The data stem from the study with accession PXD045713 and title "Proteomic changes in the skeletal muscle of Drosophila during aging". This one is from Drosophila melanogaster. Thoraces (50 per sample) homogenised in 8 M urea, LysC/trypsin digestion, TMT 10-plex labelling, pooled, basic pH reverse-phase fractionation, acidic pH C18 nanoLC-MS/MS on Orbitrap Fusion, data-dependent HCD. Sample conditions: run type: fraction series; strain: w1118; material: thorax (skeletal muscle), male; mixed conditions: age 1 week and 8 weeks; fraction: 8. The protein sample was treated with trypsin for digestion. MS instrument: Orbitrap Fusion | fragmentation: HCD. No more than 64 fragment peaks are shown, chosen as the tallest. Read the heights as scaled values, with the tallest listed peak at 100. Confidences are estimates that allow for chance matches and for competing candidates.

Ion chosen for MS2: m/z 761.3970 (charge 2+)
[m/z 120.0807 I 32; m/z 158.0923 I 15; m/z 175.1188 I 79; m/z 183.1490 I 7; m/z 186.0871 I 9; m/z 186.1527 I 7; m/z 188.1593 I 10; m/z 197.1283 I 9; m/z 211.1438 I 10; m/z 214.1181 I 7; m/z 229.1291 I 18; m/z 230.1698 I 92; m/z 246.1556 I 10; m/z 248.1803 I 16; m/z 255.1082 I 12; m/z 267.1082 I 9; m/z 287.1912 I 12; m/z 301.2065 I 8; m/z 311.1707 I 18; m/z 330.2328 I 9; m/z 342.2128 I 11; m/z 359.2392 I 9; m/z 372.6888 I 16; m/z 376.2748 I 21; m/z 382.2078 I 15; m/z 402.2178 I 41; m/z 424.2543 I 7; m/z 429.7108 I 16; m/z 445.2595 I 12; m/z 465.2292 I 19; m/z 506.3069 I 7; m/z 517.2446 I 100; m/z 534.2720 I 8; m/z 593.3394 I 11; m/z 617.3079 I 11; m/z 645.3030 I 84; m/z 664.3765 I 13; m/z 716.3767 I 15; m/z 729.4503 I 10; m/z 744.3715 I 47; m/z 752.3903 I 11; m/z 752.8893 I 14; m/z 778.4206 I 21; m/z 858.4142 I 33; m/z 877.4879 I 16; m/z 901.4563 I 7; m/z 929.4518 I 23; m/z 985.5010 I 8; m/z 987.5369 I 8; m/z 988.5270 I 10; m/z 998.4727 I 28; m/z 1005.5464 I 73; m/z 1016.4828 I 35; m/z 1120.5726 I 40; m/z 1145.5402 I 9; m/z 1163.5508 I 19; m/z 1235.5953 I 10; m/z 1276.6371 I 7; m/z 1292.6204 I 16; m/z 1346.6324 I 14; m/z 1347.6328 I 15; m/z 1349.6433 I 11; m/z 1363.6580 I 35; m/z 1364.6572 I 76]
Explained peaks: 175.12 y1; 246.16 y2; 359.24 y3; 506.31 y4; 593.34 y5; 664.38 y6; 778.42 y7; 877.49 y8; 1005.55 y9; 1120.57 y10; 1235.60 y11; 287.19 b1; 402.22 b2; 517.24 b3; 645.30 b4; 744.37 b5; 858.41 b6; 929.45 b7; 1016.48 b8; 1163.55 b9; 1276.64 b10; 158.09 y1-17; 229.13 y2-17; 342.21 y3-17; 987.54 y9-18; 988.53 y9-17; 998.47 b8-18; 1145.54 b9-18; 617.31 a4; 716.38 a5; 901.46 a7; 752.39 parent-18^2; 752.89 parent-17^2; 186.09 internal NA; 214.12 internal VN; 120.08 F immonium; 230.17 cleaved tag
Peptide call: [+229.1629]-GDDQVNASFLAR
Est. probability: 99%
PTMs: a TMT 6/10/11-plex tag on the N-terminus | Elemental formula: C62[13C]4H105N18[15N]O22 | Calculated monoisotopic mass: 1520.7786 Da | Precursor error: +0.5 ppm | Share of listed intensity explained: 71% | Bonds covered: 11 of 11 | Observed mass: 1520.779 Da | Stretches of unproven order: none